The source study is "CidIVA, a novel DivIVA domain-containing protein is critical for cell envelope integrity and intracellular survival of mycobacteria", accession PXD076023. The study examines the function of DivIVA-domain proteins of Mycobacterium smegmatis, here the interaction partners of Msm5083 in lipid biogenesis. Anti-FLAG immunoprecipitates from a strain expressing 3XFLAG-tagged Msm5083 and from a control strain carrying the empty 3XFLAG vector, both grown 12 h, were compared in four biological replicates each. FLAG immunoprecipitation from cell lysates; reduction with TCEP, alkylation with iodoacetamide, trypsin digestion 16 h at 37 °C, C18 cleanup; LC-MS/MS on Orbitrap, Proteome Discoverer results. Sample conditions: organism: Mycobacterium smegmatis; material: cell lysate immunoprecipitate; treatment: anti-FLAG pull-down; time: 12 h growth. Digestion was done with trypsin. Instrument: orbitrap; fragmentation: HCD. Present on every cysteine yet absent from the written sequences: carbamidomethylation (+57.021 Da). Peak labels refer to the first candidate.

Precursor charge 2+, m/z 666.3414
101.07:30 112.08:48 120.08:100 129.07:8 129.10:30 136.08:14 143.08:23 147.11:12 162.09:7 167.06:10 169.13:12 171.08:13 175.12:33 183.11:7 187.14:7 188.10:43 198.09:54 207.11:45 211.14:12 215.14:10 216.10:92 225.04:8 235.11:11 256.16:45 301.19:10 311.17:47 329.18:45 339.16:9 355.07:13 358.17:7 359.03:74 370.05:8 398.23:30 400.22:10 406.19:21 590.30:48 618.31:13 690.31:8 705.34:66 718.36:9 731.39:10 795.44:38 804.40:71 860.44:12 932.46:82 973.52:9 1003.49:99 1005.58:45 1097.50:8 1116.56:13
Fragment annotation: y1 +R 175.12 | y3 +CA 406.19 | y5 +AL 590.30 | y6 +D 705.34 | y7 +V 804.40 | y8 +Q 932.46 | y9 +A 1003.49 | y10 +L 1116.56 | b2 +NT 216.10 | b3 +L 329.18 | b4 +A 400.22 | b2-H2O 198.09 | b3-H2O 311.17 | a2 188.10 | a3 301.19 | internal TL-CO 187.14 | internal TL 215.14 | imm. Q 101.07
Peptide call: NTLAQVDALCAR, probability 0.99
Modifications: only the fixed ones | Formula: C54H94N18O19S | Theoretical neutral mass: 1330.6663 Da | Cleavages seen: 8 of 11 | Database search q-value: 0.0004 | Observed mass: 1330.668 Da | Specificity: one end was not made by the enzyme